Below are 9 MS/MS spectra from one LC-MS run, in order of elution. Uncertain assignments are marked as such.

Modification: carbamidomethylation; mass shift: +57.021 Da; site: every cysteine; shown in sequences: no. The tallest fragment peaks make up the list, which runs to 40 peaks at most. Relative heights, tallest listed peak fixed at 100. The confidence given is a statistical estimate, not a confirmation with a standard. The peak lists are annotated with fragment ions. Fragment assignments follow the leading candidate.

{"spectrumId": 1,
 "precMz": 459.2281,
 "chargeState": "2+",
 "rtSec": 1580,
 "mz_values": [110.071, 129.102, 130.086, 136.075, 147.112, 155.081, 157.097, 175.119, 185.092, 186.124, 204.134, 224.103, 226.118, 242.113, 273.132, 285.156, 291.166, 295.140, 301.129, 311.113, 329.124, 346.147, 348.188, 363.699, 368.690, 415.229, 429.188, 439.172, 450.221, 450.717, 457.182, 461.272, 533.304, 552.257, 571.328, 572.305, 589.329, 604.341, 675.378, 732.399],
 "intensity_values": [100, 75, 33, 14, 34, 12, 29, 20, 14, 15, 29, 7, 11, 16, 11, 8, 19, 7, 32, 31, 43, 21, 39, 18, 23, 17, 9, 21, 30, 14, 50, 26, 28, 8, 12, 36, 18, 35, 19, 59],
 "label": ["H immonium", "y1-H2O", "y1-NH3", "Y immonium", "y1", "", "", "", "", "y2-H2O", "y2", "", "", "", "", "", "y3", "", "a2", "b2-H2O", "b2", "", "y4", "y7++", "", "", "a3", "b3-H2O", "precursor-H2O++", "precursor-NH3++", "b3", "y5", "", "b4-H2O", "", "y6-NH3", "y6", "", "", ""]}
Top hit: [Formyl]-YHQIGSGK
Match probability: 90%
Share of listed intensity explained: 67%
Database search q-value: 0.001
Stretches of unproven order: none

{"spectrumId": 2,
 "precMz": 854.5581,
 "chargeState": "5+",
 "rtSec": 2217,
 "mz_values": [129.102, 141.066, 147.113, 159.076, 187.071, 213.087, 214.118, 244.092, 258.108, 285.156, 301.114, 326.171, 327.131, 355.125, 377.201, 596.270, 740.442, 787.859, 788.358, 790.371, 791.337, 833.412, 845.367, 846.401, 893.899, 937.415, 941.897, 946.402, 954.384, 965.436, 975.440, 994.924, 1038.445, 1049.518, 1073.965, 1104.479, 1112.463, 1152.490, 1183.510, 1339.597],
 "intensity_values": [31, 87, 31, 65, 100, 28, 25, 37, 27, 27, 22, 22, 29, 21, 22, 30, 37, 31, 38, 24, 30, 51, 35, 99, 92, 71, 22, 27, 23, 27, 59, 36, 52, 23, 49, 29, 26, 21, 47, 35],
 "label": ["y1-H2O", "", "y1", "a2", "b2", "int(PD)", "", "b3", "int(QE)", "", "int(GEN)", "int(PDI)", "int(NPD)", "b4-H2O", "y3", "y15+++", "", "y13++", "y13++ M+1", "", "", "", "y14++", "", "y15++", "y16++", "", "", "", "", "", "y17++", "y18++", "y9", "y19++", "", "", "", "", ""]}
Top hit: ADGENPDILTHCEHDSN[Deamidated]SQASDSPDICHDSEAKQETEK picked at isotope +1
Match probability: 35%
Other contenders: ADGEN[Deamidated]PDILTHCEHDSNSQASDSPDICHDSEAKQETEK picked at isotope +1 (prob. 30%); ADGENPDILTHCEHDSNSQASDSPDICHDSEAKQETEK picked at isotope +2 (prob. 15%); ADGENPDILTHCEHDSNSQ[Deamidated]ASDSPDICHDSEAKQETEK picked at isotope +1 (prob. 10%)
Deamidation and a 13C precursor both add about 1 Da.

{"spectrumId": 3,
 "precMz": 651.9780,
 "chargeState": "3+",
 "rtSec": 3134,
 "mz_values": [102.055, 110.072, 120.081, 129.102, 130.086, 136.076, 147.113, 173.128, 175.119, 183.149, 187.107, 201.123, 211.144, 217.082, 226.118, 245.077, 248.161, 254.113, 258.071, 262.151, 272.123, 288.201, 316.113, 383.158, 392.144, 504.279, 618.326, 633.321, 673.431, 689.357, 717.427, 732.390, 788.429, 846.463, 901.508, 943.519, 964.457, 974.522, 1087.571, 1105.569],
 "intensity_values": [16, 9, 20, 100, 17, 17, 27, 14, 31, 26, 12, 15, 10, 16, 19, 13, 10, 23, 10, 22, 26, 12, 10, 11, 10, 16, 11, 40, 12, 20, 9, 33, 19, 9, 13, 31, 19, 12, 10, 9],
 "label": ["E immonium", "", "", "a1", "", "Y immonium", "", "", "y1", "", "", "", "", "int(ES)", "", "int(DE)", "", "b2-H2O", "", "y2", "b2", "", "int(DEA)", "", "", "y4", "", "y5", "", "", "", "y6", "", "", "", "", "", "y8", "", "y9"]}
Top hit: [Formyl]-KDVDEAYMNKVELESR
Match probability: 60%
Other contenders: other (prob. 40%)

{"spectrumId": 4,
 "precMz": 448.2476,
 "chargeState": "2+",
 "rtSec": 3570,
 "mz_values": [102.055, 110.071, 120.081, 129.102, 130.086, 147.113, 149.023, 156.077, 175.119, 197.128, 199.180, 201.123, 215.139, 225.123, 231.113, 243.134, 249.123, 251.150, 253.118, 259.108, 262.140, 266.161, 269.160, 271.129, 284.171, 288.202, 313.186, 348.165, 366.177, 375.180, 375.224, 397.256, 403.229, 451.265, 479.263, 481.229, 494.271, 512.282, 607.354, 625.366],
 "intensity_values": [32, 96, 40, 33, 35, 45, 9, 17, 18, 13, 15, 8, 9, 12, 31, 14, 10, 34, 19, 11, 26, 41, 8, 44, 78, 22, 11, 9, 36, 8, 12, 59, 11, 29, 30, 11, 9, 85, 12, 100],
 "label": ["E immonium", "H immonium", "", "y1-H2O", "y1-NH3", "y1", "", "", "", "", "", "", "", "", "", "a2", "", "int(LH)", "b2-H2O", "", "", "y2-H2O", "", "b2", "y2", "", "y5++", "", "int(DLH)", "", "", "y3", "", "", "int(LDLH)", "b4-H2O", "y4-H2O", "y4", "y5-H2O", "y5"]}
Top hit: [Formyl]-ELLDLHK
Match probability: 80%
Other contenders: other (prob. 20%)

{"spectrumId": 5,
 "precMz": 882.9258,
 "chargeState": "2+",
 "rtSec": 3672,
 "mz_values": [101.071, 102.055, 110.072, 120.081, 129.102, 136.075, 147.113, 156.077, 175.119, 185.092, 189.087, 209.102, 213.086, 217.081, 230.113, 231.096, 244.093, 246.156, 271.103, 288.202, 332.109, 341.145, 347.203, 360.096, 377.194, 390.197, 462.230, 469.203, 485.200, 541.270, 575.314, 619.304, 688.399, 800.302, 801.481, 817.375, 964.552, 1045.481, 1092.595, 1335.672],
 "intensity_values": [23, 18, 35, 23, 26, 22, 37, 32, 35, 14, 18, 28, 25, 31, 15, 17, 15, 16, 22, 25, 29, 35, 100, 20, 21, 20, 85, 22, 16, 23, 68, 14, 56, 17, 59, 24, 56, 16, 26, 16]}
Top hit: not identified

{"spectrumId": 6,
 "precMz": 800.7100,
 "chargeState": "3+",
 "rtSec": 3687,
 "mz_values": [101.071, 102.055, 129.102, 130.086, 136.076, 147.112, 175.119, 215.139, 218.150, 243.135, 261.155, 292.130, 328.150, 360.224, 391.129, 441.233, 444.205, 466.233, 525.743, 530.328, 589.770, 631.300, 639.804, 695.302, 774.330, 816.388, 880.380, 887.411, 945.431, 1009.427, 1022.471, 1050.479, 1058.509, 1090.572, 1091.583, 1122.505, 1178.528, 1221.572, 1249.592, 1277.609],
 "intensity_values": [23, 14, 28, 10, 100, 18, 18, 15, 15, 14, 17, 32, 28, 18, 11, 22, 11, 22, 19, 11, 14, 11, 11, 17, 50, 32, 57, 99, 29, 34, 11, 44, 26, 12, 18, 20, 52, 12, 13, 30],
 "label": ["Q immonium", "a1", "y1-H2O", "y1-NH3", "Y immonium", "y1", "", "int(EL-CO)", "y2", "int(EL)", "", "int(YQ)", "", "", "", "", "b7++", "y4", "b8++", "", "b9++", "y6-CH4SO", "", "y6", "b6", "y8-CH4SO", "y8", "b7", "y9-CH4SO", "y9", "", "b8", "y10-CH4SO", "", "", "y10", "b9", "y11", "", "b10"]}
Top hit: ERETEELYQVIEGQNDTM[Oxidation]AK picked at isotope +1
Match probability: 99%
Share of listed intensity explained: 82%
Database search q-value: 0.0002
Stretches of unproven order: E1-E6, G13-Q14, N15-D16, T17-M18

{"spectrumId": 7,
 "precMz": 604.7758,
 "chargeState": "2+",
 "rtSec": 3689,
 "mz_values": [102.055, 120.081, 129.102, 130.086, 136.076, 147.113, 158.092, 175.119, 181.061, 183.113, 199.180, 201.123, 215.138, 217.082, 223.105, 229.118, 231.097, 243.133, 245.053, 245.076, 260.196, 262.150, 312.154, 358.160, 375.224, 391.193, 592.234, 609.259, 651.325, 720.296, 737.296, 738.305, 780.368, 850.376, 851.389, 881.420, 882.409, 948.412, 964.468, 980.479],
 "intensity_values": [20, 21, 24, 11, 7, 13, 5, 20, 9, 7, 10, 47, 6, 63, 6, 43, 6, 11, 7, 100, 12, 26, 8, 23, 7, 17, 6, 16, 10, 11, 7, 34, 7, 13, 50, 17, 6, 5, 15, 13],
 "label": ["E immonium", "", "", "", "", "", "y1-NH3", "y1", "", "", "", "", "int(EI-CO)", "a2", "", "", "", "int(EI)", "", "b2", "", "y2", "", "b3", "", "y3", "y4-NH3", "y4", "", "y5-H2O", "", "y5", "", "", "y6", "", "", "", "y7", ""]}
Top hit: DEILEW[Dioxidation]ESR
Match probability: 90%
Share of listed intensity explained: 57%
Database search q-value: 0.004
Stretches of unproven order: D1-E2

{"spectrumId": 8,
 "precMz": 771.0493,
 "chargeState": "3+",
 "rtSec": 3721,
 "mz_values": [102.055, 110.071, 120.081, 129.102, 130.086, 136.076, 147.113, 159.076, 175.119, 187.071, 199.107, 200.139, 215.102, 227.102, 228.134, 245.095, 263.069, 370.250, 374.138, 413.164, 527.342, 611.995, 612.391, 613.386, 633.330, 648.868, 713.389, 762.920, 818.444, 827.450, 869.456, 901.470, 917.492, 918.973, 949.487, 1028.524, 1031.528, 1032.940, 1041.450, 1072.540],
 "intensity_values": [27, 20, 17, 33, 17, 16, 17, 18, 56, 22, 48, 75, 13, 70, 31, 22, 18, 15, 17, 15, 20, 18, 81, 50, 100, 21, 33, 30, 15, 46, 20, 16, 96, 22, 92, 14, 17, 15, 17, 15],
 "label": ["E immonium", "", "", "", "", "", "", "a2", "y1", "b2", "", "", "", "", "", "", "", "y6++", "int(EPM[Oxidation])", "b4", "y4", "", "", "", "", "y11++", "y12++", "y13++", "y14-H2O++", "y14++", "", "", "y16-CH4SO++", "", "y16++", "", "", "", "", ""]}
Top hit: GEPEPM[Oxidation]EVEEGELEIVPVRR picked at isotope +1
Match probability: 90%
Share of listed intensity explained: 40%
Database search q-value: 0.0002
Stretches of unproven order: G1-E2, P3-E4, P5-M6, E10-E14, I15-V16, P17-R19

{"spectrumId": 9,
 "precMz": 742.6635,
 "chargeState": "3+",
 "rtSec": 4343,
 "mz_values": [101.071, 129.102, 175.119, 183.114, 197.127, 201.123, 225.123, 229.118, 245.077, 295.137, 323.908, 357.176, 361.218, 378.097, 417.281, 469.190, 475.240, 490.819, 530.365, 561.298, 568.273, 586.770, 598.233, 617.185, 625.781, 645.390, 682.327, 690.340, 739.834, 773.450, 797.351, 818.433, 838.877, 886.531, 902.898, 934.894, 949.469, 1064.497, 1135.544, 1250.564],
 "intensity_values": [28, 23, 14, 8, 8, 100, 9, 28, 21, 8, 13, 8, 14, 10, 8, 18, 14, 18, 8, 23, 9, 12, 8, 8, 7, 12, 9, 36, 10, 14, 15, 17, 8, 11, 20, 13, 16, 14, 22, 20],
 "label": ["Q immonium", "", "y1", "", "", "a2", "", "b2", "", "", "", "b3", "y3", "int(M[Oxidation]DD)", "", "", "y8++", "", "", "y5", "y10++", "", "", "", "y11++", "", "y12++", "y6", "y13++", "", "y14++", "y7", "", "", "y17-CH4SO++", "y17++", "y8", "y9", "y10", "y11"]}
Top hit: DLQGAM[Oxidation]DDLDADMKEAESVR picked at isotope +1
Match probability: 99%
Share of listed intensity explained: 68%
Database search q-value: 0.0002
Stretches of unproven order: D1-L2, G4-M6, A16-E17, S18-V19

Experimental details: Organism of origin: Homo sapiens. Sample details: strain: VCaP; material: prostate cancer cell line. Digestion was done with trypsin. Measured on Q Exactive Plus (HCD).